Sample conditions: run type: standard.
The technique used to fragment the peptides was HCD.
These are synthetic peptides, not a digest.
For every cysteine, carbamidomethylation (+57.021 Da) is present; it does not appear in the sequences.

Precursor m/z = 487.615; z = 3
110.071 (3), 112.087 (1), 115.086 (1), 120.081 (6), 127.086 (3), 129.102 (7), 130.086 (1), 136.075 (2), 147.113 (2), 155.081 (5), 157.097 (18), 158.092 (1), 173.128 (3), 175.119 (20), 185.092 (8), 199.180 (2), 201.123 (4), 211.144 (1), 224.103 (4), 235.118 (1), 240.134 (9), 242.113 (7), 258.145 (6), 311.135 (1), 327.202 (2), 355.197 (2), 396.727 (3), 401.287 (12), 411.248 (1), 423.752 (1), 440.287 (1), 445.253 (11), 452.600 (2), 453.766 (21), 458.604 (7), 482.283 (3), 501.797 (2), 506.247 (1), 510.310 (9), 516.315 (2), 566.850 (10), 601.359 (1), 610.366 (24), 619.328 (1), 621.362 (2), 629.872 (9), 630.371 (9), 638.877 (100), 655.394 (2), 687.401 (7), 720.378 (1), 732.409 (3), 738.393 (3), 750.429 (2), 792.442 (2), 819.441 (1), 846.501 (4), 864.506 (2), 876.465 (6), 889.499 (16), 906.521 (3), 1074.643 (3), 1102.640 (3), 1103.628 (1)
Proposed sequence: SPGSLLPHRDLLR 0.99
Mods: none; Formula: C64H109N21O18; Intensity explained: 85%; Cleavages seen: 9 of 12; Neutral mass: 1459.823 Da; Residues the ladder does not order: P7-R9
Peak identities: {"imm H": 110.071, "imm R-NH3": 112.087, "int PG-CO": 127.086, "int PG": 155.081, "a2+": 157.097, "y1-NH3+": 158.092, "int SL-CO": 173.128, "y1+": 175.119, "b2+": 185.092, "int SL": 201.123, "int LP": 211.144, "b3-H2O+": 224.103, "int PH": 235.118, "int GSL-H2O": 240.134, "b3+": 242.113, "int GSL": 258.145, "b4-H2O+": 311.135, "int PGSL": 355.197, "y6-NH3++": 396.727, "y3+": 401.287, "y7-NH3++": 445.253, "y7++": 453.766, "y12+++": 458.604, "y8-NH3++": 501.797, "int PHRD": 506.247, "y8++": 510.310, "y4+": 516.315, "y9++": 566.850, "y10-H2O++": 601.359, "y10++": 610.366, "int PHRDL": 619.328, "y11-H2O++": 629.872, "y11-H2O++ M+1": 630.371, "y11++": 638.877, "y5-NH3+": 655.394, "y12++": 687.401, "int PHRDLL": 732.409, "y6-NH3+": 792.442, "y7-NH3+": 889.499, "y7+": 906.521}